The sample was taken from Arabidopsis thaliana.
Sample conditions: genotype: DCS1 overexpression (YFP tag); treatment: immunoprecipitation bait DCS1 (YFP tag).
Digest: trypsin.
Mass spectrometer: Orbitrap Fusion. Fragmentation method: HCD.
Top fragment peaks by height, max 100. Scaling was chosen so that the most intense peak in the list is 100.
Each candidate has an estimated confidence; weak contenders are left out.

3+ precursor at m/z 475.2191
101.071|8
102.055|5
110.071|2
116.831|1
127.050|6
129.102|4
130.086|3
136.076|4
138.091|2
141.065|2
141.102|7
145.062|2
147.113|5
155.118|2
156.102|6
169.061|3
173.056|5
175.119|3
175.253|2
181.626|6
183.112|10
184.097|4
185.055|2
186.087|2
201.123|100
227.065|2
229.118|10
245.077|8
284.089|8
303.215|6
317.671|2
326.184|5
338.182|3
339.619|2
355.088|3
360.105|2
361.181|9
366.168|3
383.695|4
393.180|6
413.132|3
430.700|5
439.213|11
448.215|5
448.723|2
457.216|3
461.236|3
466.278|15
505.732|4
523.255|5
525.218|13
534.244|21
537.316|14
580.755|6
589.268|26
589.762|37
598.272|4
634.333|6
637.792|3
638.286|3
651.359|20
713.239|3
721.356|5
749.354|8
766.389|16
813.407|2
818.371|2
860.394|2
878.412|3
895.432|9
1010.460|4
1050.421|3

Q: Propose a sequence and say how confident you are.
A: DLQGDEDNAYRK (confidence 99%)

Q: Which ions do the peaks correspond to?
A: imm Q = 101.071, imm E = 102.055, y1-H2O = 129.102, y1-NH3 = 130.086, imm Y = 136.076, int(GD-CO) = 145.062, y1 = 147.113, int(GD) = 173.056, int(QG) = 186.087, a2 = 201.123, int(DE-H2O) = 227.065, b2 = 229.118, int(DE) = 245.077, y2 = 303.215, y5-NH3^2+ = 317.671, y5^2+ = 326.184, int(DED) = 360.105, y6^2+ = 383.695, y7-H2O^2+ = 439.213, y7^2+ = 448.215, y3 = 466.278, y8^2+ = 505.732, y9^2+ = 534.244, y4 = 537.316, y10-H2O^2+ = 589.268, y10-NH3^2+ = 589.762, y10^2+ = 598.272, y5-NH3 = 634.333, y5 = 651.359, y6-NH3 = 749.354, y6 = 766.389, y7-NH3 = 878.412, y7 = 895.432, y8 = 1010.460

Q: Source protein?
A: Small ribosomal subunit protein eS1z (RPS3AA, Q9CAV0), residues 72 to 83.

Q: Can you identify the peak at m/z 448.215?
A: The peak at m/z 448.215 comes from y7^2+, that is, the last 7 residues (EDNAYRK), charge 2+.